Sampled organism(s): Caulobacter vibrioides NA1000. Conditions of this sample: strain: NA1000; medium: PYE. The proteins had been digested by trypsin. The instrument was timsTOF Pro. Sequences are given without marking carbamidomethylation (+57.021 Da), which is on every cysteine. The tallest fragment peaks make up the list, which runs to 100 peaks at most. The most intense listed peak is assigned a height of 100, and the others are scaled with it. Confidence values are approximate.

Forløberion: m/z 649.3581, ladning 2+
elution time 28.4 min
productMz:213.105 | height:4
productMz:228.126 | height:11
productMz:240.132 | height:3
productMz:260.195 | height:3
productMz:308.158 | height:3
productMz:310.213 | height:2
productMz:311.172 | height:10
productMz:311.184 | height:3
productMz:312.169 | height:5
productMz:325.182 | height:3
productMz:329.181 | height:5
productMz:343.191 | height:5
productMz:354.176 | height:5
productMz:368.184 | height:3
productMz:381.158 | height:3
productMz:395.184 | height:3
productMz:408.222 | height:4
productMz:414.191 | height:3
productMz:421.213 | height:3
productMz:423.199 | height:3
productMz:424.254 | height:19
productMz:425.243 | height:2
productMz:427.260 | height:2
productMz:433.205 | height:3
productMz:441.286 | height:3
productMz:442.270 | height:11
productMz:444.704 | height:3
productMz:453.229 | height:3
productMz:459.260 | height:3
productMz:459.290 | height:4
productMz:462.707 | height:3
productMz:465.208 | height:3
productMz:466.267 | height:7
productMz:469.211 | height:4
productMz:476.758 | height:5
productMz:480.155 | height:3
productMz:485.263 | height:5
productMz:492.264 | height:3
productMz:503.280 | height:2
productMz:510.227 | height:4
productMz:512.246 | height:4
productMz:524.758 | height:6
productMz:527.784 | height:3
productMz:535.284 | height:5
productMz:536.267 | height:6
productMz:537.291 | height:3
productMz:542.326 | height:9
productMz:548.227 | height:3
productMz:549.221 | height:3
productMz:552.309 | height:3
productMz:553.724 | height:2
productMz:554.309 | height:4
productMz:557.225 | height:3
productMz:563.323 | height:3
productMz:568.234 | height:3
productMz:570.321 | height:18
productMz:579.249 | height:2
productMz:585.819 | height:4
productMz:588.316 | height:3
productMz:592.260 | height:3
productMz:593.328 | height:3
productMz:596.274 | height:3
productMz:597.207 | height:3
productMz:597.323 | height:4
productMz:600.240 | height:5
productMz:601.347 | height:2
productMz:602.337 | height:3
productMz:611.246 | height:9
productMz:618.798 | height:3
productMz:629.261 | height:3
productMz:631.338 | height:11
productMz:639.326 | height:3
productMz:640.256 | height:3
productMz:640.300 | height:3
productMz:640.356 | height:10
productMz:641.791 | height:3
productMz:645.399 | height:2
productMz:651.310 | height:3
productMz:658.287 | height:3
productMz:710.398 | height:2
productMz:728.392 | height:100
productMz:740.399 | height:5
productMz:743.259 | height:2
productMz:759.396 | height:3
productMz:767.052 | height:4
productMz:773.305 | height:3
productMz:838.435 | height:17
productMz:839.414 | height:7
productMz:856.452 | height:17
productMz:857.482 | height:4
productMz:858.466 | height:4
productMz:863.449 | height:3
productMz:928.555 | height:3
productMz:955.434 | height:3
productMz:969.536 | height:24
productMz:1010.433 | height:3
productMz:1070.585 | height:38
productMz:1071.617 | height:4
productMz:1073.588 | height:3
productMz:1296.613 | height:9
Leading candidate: NLTLQPGAQDLK (99%)
PTMs: none | Chemical formula: C56H96N16O19 | Precursor error: -1.6 ppm | Share of listed intensity explained: 53% | Bonds covered: 7 of 11 | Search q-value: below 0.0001 | Protein match: Zn-dependent protease family protein (CCNA_00311, A0A0H3C495) | Position in protein: 344-355 | Species: Caulobacter vibrioides | Neutral mass: 1296.702 Da
Ions assigned:
y2: 260.195
b3-H2O: 311.172
b3: 329.181
int QPGA: 354.176
b4-H2O: 424.254
b4-NH3: 425.243
b4: 442.270
y9-NH3 2+: 476.758
y9 2+: 485.263
y4: 503.280
a5: 542.326
b5-H2O: 552.309
b5: 570.321
y6: 631.338
p-H2O 2+: 640.356
y7: 728.392
y8-H2O: 838.435
y8-NH3: 839.414
y8: 856.452
y9: 969.536
y10: 1070.585